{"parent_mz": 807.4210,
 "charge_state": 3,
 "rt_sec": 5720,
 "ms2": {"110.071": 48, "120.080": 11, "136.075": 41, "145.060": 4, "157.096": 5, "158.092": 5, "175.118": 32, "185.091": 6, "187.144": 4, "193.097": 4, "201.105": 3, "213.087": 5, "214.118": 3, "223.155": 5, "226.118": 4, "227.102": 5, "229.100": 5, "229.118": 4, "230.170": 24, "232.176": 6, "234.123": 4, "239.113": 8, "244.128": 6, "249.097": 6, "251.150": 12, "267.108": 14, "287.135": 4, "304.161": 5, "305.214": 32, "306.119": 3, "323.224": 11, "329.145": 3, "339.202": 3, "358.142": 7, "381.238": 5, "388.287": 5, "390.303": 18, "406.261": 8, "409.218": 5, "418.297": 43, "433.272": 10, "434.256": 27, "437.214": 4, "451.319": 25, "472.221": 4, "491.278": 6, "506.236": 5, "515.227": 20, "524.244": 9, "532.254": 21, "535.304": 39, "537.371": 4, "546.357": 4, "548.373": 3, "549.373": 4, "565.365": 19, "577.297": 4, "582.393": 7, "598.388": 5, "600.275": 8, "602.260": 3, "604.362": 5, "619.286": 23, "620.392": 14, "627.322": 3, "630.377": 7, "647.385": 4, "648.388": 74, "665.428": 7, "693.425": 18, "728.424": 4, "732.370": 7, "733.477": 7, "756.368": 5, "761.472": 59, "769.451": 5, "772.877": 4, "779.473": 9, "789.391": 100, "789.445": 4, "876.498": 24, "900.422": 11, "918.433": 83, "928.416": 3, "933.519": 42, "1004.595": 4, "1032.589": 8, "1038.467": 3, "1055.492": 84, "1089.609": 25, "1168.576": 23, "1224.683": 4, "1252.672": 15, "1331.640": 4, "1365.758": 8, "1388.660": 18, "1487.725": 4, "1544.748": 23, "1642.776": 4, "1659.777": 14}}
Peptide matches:
* [TMTpro]-ETLLN[Deamidated]GVGYLHEGLSPMER | 99%
Modifications: a TMTpro tag on the N-terminus and deamidation on N5 | Elemental formula: C100[13C]7H171N25[15N]2O34S | Share of listed intensity explained: 75% | Bonds covered: 17 of 18 | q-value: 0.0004 | Protein match: U5 small nuclear ribonucleoprotein 200 kDa helicase (Snrnp200, Q6P4T2) | Protein positions: 1611-1629 | Observed mass: 2419.241 Da
Peak annotations:
789.391,y7
1055.492,y9
918.433,y8
648.388,b3
761.472,b4
110.071,immonium H
933.519,b6
136.075,immonium Y
535.304,b2
175.118,y1
305.214,intact tag
434.256,b1
1089.609,b8
876.498,b5
619.286,y5
1544.748,y14
1168.576,y10
532.254,y4
515.227,y4-NH3
1388.660,y12
1252.672,b9
267.108,int HE
1659.777,y15
620.392,a3
251.150,int LH
900.422,y8-H2O
1032.589,b7
239.113,int HE-CO
1365.758,b10
406.261,a1
732.370,y6
733.477,a4
630.377,b3-H2O
358.142,int PME
185.091,int SP
249.097,int HE-H2O
223.155,int LH-CO
157.096,int GV
229.100,int PM
158.092,y1-NH3
304.161,y2
1487.725,y13
772.877,y14++
437.214,int LHEG
1004.595,a7
287.135,y2-NH3
229.118,int LN[Deamidated]
1224.683,a9
1331.640,y11
201.105,int PM-CO
214.118,int GVG
602.260,y5-NH3
1038.467,y9-NH3
329.145,int N[Deamidated]GVG

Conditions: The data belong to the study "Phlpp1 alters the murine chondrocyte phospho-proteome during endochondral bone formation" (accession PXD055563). Material from Mus musculus was analysed. Peptides were generated by digestion with trypsin. Data acquired on Orbitrap Fusion Lumos.